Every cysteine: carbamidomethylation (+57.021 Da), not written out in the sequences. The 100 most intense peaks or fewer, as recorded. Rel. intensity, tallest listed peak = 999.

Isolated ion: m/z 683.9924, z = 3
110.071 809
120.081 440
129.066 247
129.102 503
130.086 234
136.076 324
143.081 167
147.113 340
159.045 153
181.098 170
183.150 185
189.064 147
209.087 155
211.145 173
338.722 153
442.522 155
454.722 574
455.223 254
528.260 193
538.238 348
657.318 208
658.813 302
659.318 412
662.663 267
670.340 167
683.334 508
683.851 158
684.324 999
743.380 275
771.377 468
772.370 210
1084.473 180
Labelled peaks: {"147.113": "y1", "538.238": "y4", "771.377": "b7", "454.722": "b8++", "528.260": "b9++", "658.813": "b11++", "129.102": "y1-H2O", "130.086": "y1-NH3", "743.380": "a7", "662.663": "prec-CH4SO+++", "129.066": "internal AG", "110.071": "Imm-H", "120.081": "Imm-F", "455.223": "b8++ M+1", "659.318": "b11++ M+1"}
Matches: {"(pyro)-QDRFAGLHFFNPVPM(ox)M(ox)K": "probable, 90%"}
Modified residues: cyclisation to pyroglutamate on the N-terminus, oxidation on M15 and oxidation on M16; Chemical formula: C94H136N24O24S2; Protein's organism: Mus musculus; Order not shown by the fragments: Q1-L7, F10-N11, P12-V13, P14-M16

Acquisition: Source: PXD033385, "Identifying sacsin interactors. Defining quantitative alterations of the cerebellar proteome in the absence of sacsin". Species listed for the study: Homo sapiens and Mus musculus. Recorded for this sample: strain: C57BL/6; material: cerebellum; genotype: Sacs knockout; extract: whole tissue lysate (8 M urea); method: Orbitrap Exploris 480. Proteolysis was carried out with trypsin. The method of fragmentation was HCD.